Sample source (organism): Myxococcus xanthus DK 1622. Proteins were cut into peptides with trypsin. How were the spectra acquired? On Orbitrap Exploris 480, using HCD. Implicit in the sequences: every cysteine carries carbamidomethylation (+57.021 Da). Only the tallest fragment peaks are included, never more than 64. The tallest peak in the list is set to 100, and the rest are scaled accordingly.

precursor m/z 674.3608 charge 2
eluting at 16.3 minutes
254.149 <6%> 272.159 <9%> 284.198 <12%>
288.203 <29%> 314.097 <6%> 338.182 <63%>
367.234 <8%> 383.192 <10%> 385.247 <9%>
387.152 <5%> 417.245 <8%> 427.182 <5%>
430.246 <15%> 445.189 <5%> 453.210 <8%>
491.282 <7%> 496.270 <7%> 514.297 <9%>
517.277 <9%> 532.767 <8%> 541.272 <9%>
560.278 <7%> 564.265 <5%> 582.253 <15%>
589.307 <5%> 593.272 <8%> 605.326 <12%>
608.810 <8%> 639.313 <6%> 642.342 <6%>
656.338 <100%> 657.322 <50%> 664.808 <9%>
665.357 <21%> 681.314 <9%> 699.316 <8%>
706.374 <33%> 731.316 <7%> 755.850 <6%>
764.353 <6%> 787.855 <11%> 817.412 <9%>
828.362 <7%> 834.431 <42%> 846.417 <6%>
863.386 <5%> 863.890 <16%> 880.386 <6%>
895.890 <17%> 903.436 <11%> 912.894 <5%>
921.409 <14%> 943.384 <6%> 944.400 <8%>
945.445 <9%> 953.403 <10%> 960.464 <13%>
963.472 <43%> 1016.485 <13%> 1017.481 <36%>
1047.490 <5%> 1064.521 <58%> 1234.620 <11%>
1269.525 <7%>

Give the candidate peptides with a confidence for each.
- LGLTEQTNSSAVK (confidence 99%)

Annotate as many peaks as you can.
254.149 int GLT-H2O; 272.159 int GLT; 284.198 b3; 367.234 b4-H2O; 385.247 b4; 491.282 y5; 496.270 b5-H2O; 532.767 y10++; 589.307 y11++; 605.326 y6; 608.810 y12-H2O++; 642.342 b6; 665.357 p-H2O++; 706.374 y7; 817.412 y8-NH3; 834.431 y8; 963.472 y9; 1047.490 y10-NH3; 1064.521 y10; 1234.620 y12

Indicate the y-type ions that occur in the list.
y5, y6, y7, y8, y9, y10, y11 and y12.

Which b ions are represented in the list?
b3, b4 and b6.

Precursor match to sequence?
Since the calculated m/z is 674.3594, the error works out to +2.1 ppm.